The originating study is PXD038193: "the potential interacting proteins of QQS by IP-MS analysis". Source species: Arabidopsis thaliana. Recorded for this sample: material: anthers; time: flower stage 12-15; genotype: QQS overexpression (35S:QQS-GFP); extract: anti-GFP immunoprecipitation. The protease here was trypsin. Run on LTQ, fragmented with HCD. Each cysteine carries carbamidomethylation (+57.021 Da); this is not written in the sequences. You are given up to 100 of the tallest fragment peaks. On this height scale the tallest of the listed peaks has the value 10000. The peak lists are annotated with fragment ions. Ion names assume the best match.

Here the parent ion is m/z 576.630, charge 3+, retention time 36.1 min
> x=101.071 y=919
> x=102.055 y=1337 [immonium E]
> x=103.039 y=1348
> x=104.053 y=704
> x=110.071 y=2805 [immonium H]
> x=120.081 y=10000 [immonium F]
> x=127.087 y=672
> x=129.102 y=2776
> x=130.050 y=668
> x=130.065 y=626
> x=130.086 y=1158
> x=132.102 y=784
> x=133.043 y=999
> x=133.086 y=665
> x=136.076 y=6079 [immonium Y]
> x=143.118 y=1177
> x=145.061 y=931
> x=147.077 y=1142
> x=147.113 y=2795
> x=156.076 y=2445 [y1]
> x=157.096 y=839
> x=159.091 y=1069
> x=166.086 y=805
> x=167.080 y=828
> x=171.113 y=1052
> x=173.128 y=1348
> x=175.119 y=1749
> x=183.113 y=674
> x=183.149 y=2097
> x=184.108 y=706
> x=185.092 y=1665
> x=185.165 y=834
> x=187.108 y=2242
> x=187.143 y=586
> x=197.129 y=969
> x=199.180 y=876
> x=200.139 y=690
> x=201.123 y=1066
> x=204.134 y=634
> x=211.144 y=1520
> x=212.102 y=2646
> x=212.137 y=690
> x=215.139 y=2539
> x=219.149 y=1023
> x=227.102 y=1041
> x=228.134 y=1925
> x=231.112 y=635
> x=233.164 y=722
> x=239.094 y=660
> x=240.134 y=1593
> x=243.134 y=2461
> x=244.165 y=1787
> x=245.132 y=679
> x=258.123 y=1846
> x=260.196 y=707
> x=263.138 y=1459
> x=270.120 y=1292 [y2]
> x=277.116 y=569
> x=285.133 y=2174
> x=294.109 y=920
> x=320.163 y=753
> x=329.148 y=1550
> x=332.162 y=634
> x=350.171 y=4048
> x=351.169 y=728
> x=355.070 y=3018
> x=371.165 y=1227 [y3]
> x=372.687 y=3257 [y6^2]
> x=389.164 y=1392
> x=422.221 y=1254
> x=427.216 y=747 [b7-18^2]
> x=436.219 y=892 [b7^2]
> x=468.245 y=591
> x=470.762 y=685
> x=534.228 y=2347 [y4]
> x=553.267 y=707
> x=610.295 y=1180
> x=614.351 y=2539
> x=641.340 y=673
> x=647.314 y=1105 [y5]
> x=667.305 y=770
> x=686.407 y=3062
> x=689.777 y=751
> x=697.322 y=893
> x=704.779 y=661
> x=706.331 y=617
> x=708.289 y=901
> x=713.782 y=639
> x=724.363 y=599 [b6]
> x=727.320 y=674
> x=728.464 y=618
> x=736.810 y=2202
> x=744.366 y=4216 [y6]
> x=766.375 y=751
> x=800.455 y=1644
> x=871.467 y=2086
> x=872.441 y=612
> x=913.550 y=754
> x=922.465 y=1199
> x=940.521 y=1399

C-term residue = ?
Histidine, i.e. H.

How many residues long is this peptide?
Length: 14 residues.

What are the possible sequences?
1. HKVETEFLPLYTNH (0.99)

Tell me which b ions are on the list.
b6 and b7.